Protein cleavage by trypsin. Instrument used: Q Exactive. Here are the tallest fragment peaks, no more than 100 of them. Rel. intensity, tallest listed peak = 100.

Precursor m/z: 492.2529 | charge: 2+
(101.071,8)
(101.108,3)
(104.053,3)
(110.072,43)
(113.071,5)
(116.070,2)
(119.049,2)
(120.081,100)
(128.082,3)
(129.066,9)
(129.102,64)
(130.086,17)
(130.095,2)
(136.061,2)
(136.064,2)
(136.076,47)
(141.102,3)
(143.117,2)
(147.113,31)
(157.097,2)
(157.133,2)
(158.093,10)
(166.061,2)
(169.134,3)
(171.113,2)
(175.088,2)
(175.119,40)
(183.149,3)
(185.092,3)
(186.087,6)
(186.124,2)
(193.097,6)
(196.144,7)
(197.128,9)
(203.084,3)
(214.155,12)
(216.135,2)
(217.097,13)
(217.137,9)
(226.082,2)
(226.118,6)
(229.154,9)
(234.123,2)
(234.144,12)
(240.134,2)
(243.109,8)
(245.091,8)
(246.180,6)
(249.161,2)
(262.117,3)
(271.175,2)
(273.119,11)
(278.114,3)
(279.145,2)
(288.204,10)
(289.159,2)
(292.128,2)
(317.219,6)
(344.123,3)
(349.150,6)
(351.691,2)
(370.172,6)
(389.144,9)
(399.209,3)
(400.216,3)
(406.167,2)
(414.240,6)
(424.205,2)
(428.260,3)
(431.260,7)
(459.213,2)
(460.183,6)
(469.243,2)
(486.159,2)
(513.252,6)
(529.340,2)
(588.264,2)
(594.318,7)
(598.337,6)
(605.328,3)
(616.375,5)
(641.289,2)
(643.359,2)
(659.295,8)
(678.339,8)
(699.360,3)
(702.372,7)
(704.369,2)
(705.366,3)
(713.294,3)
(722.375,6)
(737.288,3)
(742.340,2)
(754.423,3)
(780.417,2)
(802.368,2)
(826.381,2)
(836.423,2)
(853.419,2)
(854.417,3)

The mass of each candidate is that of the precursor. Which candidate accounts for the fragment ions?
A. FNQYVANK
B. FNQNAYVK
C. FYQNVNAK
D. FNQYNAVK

Option D, FNQYNAVK.

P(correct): 99%
Annotated peaks:
immonium F: 120.08
y1-H2O: 129.10
immonium Y: 136.08
y1: 147.11
y1-NH3: 130.09
y2-NH3: 229.15
immonium Q: 101.07
b2-NH3: 245.09
y4: 431.26
y5: 594.32
y6: 722.38
y3: 317.22
int(YNA): 349.15
y2: 246.18
y4-NH3: 414.24
immonium K: 101.11
b2: 262.12
y6-NH3: 705.37
y4^2: 216.14
y7: 836.42
a2: 234.12